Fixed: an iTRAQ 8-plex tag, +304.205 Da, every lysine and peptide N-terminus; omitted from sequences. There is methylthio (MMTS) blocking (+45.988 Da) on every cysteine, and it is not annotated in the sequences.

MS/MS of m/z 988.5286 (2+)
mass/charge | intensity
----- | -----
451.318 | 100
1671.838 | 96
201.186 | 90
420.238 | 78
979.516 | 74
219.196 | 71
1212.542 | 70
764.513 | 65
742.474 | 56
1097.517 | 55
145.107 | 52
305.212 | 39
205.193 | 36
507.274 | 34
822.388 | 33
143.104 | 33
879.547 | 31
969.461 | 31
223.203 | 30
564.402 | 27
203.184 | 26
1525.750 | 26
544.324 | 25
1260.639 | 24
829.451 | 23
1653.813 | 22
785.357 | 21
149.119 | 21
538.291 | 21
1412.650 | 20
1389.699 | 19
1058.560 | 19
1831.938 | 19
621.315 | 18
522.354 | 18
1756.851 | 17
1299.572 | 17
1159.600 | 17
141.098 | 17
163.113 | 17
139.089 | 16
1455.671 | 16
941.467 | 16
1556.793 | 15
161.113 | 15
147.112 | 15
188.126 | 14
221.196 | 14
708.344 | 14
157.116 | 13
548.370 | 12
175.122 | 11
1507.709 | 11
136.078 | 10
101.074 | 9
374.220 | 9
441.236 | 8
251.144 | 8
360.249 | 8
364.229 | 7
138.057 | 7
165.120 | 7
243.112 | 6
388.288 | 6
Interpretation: DSNSNFENSILK
Posterior probability: 0.99
Next best: -
Chemical formula: C71[13C]14H138N22[15N]2O29
Theoretical neutral mass: 1975.0472 Da
Mass error: -2.3 ppm
Explained intensity: 38%
Backbone bonds with an ion: 10 of 11
Peak labels: cleaved tag = 305.212, b(1) = 420.238, y(1) = 451.318, b(2) = 507.274, y(2) = 564.402, b(3) = 621.315, b(4) = 708.344, y(4) = 764.513, b(5) = 822.388, a(6) = 941.467, b(6) = 969.461, prec-18(2+) = 979.516, b(8) = 1212.542, b(9) = 1299.572, b(10) = 1412.650, b(11)-18 = 1507.709, b(11) = 1525.750

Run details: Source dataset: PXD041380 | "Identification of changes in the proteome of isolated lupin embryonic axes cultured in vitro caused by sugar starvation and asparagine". The study covers Lupinus albus and Lupinus mutabilis. Protease used: trypsin. Measurements were performed with Q Exactive as the instrument.